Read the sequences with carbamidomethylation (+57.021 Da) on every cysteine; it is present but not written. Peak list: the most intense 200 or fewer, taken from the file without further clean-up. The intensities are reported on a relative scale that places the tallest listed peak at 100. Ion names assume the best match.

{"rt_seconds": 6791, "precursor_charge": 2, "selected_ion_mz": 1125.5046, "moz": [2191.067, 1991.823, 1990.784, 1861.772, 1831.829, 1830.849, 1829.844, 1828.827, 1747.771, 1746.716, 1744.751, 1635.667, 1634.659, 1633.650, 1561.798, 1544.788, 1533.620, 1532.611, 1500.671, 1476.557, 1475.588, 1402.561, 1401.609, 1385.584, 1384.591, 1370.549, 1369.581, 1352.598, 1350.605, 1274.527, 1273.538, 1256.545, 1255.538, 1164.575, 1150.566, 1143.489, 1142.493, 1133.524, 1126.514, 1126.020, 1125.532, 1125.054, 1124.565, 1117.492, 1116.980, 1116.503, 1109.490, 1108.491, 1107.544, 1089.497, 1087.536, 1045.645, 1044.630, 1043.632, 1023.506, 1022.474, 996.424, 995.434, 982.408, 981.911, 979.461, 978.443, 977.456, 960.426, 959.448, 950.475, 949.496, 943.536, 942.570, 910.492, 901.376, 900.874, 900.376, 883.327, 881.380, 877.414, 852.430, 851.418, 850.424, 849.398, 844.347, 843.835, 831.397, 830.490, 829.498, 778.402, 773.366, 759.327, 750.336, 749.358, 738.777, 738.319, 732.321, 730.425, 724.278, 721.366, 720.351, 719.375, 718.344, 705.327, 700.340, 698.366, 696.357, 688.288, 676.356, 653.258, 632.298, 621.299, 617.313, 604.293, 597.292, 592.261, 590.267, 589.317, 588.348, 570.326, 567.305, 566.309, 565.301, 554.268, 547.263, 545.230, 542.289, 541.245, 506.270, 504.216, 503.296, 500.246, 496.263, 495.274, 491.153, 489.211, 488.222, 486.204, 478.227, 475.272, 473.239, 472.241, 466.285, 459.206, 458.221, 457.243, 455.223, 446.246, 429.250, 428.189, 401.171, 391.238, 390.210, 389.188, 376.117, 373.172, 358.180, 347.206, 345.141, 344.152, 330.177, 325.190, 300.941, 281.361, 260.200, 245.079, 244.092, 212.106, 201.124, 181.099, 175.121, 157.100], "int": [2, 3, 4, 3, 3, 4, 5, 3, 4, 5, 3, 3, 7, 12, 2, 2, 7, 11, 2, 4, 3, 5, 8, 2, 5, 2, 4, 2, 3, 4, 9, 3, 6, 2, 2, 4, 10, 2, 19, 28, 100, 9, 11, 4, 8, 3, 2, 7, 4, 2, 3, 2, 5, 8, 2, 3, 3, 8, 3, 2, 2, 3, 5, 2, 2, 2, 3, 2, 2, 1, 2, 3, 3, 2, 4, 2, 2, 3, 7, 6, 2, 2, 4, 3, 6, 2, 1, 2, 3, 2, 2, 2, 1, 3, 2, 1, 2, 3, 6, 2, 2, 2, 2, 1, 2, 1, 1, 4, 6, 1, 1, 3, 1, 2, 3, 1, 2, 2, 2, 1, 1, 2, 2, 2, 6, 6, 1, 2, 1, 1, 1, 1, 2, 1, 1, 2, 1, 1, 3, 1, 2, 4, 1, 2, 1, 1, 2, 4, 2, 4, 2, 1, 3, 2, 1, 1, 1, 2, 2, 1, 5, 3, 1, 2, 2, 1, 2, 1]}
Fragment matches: y2 260.200, y3 391.238, y4 506.270, y5 621.299, y6 750.336, y7 881.380, y8 995.434, y9 1142.493, y10 1273.538, y11 1401.609, y12 1532.611, y13 1633.650, y15 1861.772, b3 389.188, b4 504.216, b6 718.344, b7 849.398, b8 977.456, b9 1108.491, b10 1255.538, b11 1369.581, b12 1500.671, b14 1744.751, b16 1990.784, y6-H2O 732.321, y11-NH3 1384.591, b4-H2O 486.204, b6-H2O 700.340, b8-H2O 959.448, b8-NH3 960.426, b11-NH3 1352.598, prec-H2O++ 1116.503, prec-NH3++ 1116.980, int. ED 245.079, int. MED 376.117, b9 M+1 1109.490, y9 M+1 1143.489, b10 M+1 1256.545, y11-NH3 M+1 1385.584, y12 M+1 1533.620, y13 M+1 1634.659, y13 M+2 1635.667
Top hit: KMEDLTMQMFNMEDDMLK (confidence 99%)
Chemical formula: C93H152N22O32S5
Theoretical neutral mass: 2248.9547 Da
Explained intensity: 30%
Bond coverage: 14 of 17
Source protein: Isoform 4 of Inhibitor of nuclear factor kappa-B kinase-interacting protein (IKBIP, Q70UQ0-4)
Protein positions: 296-313
Protein's organism: Homo sapiens
Measured neutral mass: 2248.995 Da

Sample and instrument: The sample comes from Homo sapiens. Recorded for this sample: strain: HK-2; material: cells; treatment: sodium oxalate. Proteins were digested with trypsin. Instrument: Q Exactive, HCD.